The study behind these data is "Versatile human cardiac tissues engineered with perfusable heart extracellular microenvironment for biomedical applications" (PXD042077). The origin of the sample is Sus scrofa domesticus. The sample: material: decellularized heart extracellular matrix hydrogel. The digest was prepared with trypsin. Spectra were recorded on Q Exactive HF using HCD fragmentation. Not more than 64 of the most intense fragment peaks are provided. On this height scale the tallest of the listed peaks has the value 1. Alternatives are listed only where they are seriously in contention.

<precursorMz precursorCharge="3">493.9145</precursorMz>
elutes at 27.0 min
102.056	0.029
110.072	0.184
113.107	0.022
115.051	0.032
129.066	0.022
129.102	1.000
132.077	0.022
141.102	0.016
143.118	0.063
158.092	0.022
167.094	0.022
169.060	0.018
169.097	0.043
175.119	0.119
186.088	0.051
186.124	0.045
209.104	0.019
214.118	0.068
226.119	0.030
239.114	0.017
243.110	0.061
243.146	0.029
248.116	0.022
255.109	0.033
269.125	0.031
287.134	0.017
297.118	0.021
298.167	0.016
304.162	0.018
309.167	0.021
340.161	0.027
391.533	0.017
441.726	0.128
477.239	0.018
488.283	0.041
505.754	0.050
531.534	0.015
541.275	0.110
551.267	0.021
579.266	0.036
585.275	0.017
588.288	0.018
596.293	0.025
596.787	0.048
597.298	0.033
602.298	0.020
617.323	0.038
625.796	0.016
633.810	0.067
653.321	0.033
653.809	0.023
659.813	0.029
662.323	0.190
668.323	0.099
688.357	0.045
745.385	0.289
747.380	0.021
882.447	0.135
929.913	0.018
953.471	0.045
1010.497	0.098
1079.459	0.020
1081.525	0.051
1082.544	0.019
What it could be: no confident match